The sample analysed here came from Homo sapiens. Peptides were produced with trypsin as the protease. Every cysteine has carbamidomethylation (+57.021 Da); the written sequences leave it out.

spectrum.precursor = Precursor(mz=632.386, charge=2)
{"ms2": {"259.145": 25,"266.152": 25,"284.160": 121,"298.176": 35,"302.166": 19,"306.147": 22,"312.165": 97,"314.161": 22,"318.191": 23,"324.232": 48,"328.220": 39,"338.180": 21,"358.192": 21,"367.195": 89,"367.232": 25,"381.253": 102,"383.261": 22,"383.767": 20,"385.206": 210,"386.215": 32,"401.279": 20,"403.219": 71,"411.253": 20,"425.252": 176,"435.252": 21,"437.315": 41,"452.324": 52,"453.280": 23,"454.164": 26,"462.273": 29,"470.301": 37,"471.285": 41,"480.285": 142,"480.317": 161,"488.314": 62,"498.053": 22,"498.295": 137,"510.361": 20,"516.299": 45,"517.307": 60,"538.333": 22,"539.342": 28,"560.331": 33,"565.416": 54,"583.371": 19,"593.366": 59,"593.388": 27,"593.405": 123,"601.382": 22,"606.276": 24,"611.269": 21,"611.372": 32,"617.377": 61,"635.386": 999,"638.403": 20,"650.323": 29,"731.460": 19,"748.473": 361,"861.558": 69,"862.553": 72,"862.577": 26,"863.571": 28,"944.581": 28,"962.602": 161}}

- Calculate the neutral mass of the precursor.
  The neutral mass is 1262.757 Da, from (m/z − 1.00728) × 2.

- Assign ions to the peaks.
  y3 312.165, y4 425.252, y5 538.333, y6 635.386, y6++ 318.191, y7 748.473, y8 861.558, y9 962.602, b3 302.166, b4 403.219, b5 516.299, y9-H2O 944.581, b3-H2O 284.160, b4-H2O 385.206, b5-H2O 498.295, b6-H2O 611.372, int LTL 328.220, int LIPL 437.315, int PLLGV 480.317, y8 M+1 862.553

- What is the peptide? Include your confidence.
  1) STLTLIPLLGVH (almost certain)

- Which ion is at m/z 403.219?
  m/z 403.219 is identified as b4, representing the first 4 residues (STLT), charge 1+.

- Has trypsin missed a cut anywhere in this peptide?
  None present.